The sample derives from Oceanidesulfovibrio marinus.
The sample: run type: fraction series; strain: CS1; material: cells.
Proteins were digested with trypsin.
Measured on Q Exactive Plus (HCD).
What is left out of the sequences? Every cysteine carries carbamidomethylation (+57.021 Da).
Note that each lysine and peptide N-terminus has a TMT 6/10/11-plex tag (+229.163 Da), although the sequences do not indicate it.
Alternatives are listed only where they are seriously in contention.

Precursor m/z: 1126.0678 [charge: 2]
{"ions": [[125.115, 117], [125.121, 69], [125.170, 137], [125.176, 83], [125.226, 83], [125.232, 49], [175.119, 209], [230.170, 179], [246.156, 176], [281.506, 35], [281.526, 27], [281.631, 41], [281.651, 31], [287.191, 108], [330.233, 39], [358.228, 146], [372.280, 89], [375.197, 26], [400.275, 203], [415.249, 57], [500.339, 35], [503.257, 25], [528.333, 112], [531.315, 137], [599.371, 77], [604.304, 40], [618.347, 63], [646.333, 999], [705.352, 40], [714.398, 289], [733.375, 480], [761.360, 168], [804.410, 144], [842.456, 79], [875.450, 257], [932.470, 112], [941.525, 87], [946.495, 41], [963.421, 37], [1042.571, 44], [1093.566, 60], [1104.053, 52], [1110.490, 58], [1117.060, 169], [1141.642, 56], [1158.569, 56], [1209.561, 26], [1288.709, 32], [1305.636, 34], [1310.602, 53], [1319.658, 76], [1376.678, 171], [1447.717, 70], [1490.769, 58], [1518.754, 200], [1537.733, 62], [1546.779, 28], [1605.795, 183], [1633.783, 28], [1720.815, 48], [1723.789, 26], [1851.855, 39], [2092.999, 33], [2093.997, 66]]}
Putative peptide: GIMSDAAGPEFAGLTTQEAR
Match probability: 0.99
Other possibilities: none
Modifications: only the fixed ones; Monoisotopic mass: 2250.1153 Da; Matched intensity: 48%; Bond coverage: 17 of 19; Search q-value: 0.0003; Source protein: Valine--tRNA ligase (valS, A0ABX6NJ08); Location: 309-328
Assigned peaks: b5+ 733.375 | b7+ 875.450 | y1+ 175.119 | b2+ 400.275 | y15+ 1518.754 | cleaved tag 230.170 | y2+ 246.156 | b12+ 1376.678 | prec-H2O++ 1117.060 | b6+ 804.410 | b3+ 531.315 | b8+ 932.470 | b1+ 287.191 | a2+ 372.280 | y12+ 1319.658 | y14+ 1447.717 | b4+ 618.347 | y10+ 1093.566 | b10+ 1158.569 | y17+ 1720.815 | y9+ 946.495 | y5+ 604.304 | y6+ 705.352 | y18+ 1851.855 | b11+ 1305.636 | b14+ 1546.779 | y16+ 1633.783 | y3+ 375.197 | y4+ 503.257